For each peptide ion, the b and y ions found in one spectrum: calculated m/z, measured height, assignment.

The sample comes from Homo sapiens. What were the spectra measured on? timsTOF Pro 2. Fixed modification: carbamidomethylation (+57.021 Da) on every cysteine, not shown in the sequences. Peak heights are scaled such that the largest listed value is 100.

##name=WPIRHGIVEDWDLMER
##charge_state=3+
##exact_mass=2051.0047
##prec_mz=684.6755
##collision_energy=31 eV
        Peak          m/z           RA          ion
           1      284.139           90           b2
           2      304.162           70           y2
           3      430.748           65       b7(2+)
           4      435.202           54           y3
           5      480.282           72       b8(2+)
           6      544.804           66       b9(2+)
           7      548.286           70           y4
           8      553.325           58           b4
           9      602.317            8      b10(2+)
          10      663.313           75           y5
          11      690.383           45           b5
          12      695.357           52      b11(2+)
          13      752.870           72      b12(2+)
          14      809.412          100      b13(2+)
          15      828.402           69      y13(2+)
          16      849.392           22           y6
          17      860.489           22           b7
          18      874.932           26      b14(2+)
          19      933.470           50      y15(2+)
          20      939.454           39      b15(2+)
          21      959.557           22           b8
          22      964.419           57           y7
          23     1088.600           47           b9
          24     1093.462           71           y8
          25     1192.530           52           y9

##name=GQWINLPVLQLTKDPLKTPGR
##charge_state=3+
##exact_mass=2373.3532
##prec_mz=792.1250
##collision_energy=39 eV
        Peak          m/z           RA          ion
           1      372.167           32           b3
           2      384.740           74       y7(2+)
           3      430.241           43           y4
           4      485.251           31           b4
           5      556.825          100      y10(2+)
           6      712.378           19           b6
           7      733.938           39      y13(2+)
           8      768.473           28           y7
           9      783.472           63      y14(2+)
          10      831.999           61      y15(2+)
          11      883.500           21           y8
          12      888.541           42      y16(2+)
          13      945.562           50      y17(2+)
          14     1002.104           79      y18(2+)
          15     1011.595           21           y9
          16     1095.144           23      y19(2+)
          17     1112.642           12          y10

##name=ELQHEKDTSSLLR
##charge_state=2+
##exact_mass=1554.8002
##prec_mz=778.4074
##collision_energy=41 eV
        Peak          m/z           RA          ion
           1      401.287           92           y3
           2      508.251           96           b4
           3      575.351           92           y5
           4      637.294          100           b5
           5      676.399           66           y6
           6      765.389           87           b6
           7      791.426           62           y7
           8      880.416           64           b7
           9      919.521           95           y8
          10     1048.563           99           y9
          11     1185.622           25          y10

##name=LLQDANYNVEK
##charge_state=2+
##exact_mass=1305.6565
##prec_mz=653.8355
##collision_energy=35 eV
        Peak          m/z           RA          ion
           1      227.175           44           b2
           2      355.234           36           b3
           3      375.224           36           y3
           4      489.267           42           y4
           5      541.298           16           b5
           6      652.330           40           y5
           7      655.341           50           b6
           8      766.373           69           y6
           9      818.404           23           b7
          10      837.410           56           y7
          11      932.447           17           b8
          12      952.437           60           y8
          13     1031.516           39           b9
          14     1080.496          100           y9
          15     1193.580           41          y10

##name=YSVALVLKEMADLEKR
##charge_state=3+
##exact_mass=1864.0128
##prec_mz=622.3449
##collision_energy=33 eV
        Peak          m/z           RA          ion
           1      666.371          100      y11(2+)
           2      722.913           68      y12(2+)
           3      731.405           69           y6
           4      758.432           67      y13(2+)
           5      807.966           63      y14(2+)
           6      851.482           71      y15(2+)
           7      991.488           56           y8
           8     1003.582           40           b9
           9     1331.735           31          y11

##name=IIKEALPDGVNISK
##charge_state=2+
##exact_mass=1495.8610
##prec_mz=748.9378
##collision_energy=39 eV
        Peak          m/z           RA          ion
           1      355.270           52           b3
           2      461.272           69           y4
           3      484.313           85           b4
           4      555.350           52           b5
           5      617.362           35           y6
           6      668.434           65           b6
           7      732.389           40           y7
           8      829.441          100           y8
           9      942.525           66           y9
          10     1013.563           38          y10
          11     1142.605           78          y11
          12     1270.700           76          y12
          13     1383.784           26          y13

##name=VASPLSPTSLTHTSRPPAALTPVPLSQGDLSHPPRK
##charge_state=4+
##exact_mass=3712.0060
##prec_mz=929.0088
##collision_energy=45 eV
        Peak          m/z           RA          ion
           1      497.319           21           y4
           2      503.775           47       y9(2+)
           3      555.314           28           b6
           4      814.449           25      y15(2+)
           5      834.494           20           y7
           6      864.973          100      y16(2+)
           7      865.465           70      b17(2+)
           8      921.515           39      y17(2+)
           9     1054.578           43          b11
          10     1134.601           15          y10
          11     1221.633           32          y11
          12     1246.697           36      b25(2+)
          13     1480.807           16      y28(2+)

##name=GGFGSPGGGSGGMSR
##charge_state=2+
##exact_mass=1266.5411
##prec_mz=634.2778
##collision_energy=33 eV
        Peak          m/z           RA          ion
           1      319.140           45           b4
           2      406.172           42           b5
           3      560.246           58           b7
           4      651.288           41           y7
           5      708.309           30           y8
           6      765.331           29           y9
           7      862.384          100          y10
           8      949.416           23          y11
           9     1006.405           23          b13
          10     1006.437           30          y12

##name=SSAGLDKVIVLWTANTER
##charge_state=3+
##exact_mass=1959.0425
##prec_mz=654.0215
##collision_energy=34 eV
        Peak          m/z           RA          ion
           1      405.209           21           y3
           2      416.214           13           b5
           3      436.248           19       b9(2+)
           4      439.212           19       y7(2+)
           5      485.782           18      b10(2+)
           6      519.252           31           y4
           7      542.324           18      b11(2+)
           8      590.289           33           y5
           9      659.336            6           b7
          10      691.337          100           y6
          11      758.404           32           b8
          12      772.925           21      y13(2+)
          13      857.978           23      y15(2+)
          14      871.488           14           b9
          15      877.416           43           y7
          16      893.473           22      b17(2+)
          17      893.497           21      y16(2+)
          18      970.557           38          b10
          19      990.500           19           y8
          20     1083.641           14          b11
          21     1089.569           16           y9
          22     1202.653           28          y10
          23     1269.720            6          b12
          24     1301.721           13          y11

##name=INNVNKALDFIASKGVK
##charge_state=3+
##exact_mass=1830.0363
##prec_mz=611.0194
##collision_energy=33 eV
        Peak          m/z           RA          ion
           1      303.203           86           y3
           2      342.177           47           b3
           3      377.714           73       b7(2+)
           4      425.263           51       y8(2+)
           5      431.298           32           y4
           6      441.246           44           b4
           7      482.777           76       y9(2+)
           8      491.769           69       b9(2+)
           9      518.330           74           y5
          10      555.289           52           b5
          11      565.304           30      b10(2+)
          12      574.837           64      y11(2+)
          13      589.367           57           y6
          14      638.885           61      y12(2+)
          15      683.383           58           b6
          16      695.906           64      y13(2+)
          17      702.451           70           y7
          18      745.440           85      y14(2+)
          19      754.421           72           b7
          20      793.438           84      b15(2+)
          21      802.462           51      y15(2+)
          22      849.519          100           y8
          23      859.483           55      y16(2+)
          24      867.505           54           b8
          25      964.546           49           y9
          26      982.532           48           b9
          27     1077.630           19          y10
          28     1129.600           39          b10
          29     1148.667           44          y11
          30     1276.762           17          y12
          31     1390.805            7          y13
          32     1489.874            7          y14

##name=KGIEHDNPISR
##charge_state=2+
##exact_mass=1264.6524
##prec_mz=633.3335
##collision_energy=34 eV
        Peak          m/z           RA          ion
           1      565.309          100           b5
           2      586.331           32           y5
           3      701.358           68           y6
           4      794.379           72           b7
           5      967.459           91           y8
           6     1091.548           78          b10
           7     1137.565           96          y10

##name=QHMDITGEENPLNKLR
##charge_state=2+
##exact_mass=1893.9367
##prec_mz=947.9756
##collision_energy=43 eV
        Peak          m/z           RA          ion
           1      625.276           91           b5
           2      740.478           98           y6
           3     1112.606           91           y9
           4     1169.627          100          y10
           5     1270.675           37          y11

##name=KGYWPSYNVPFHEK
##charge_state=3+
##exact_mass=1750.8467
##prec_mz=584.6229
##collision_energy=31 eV
        Peak          m/z           RA          ion
           1      349.187           36           b3
           2      378.706          100       y6(2+)
           3      413.214           64           y3
           4      517.259           68       y8(2+)
           5      535.266           92           b4
           6      548.267           68       b9(2+)
           7      560.283           61           y4
           8      657.336           96           y5
           9      702.341           50      y11(2+)
          10      719.351           37           b6
          11      756.404           83           y6
          12      783.872           98      y12(2+)
          13      803.378           97      b13(2+)
          14      870.447           36           y7
          15      882.414           99           b7
          16      996.457           89           b8
          17     1095.526           54           b9
          18     1120.542           49           y9
          19     1217.595           60          y10

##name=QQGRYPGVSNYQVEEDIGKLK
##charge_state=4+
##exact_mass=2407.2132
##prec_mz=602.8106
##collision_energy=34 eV
        Peak          m/z           RA          ion
           1      445.313           62           y4
           2      515.793          100       y9(2+)
           3      544.268           90      b10(2+)
           4      558.397           52           y5
           5      579.822           71      y10(2+)
           6      625.799           49      b11(2+)
           7      633.310           22           b5
           8      661.354           60      y11(2+)
           9      673.424           56           y6
          10      761.891           60      y13(2+)
          11      802.467           45           y7
          12      868.405           46      b15(2+)
          13      886.453           26           b8
          14      931.509           23           y8
          15     1030.578           34           y9
          16     1087.528           25          b10
          17     1140.585           35      y20(2+)
          18     1435.743           26          y12